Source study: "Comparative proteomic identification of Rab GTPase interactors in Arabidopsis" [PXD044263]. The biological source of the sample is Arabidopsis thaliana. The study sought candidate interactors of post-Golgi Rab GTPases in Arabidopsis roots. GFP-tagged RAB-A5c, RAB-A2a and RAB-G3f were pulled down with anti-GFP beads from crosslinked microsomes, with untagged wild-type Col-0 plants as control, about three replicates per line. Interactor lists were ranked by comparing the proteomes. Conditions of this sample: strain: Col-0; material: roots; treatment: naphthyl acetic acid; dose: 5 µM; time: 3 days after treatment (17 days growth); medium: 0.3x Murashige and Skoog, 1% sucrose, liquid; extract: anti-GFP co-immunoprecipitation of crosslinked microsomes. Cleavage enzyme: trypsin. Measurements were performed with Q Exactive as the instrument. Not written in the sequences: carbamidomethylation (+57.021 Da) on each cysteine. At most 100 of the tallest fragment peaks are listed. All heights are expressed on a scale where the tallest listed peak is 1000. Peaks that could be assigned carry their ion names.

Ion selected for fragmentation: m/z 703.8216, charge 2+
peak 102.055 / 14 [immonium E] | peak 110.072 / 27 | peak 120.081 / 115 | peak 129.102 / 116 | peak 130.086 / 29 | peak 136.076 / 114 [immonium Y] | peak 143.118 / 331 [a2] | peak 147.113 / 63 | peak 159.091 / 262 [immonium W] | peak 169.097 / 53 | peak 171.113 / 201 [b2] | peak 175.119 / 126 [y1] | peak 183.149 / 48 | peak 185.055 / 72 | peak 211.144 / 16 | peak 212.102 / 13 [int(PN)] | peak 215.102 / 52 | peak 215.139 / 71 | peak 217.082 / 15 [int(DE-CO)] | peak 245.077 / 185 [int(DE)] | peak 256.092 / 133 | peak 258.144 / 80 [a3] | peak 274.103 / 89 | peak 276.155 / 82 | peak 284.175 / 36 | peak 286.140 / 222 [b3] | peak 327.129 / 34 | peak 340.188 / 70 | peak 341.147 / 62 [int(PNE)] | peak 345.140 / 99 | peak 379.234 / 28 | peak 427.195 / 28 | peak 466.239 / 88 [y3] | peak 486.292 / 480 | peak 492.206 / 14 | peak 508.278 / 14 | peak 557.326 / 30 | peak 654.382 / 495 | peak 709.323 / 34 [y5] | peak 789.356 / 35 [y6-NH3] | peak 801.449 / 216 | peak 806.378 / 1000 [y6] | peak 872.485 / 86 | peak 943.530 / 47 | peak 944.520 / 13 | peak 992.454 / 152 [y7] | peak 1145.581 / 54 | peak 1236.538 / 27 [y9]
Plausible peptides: {"GLDEWPNEYQR": "99%"}
PTMs: none
Chemical formula: C62H87N17O21
Precursor error: +1.7 ppm
Share of listed intensity explained: 52%
Bond coverage: 7 of 10
Residues the ladder does not order: G1-L2, N7-E8, Y9-Q10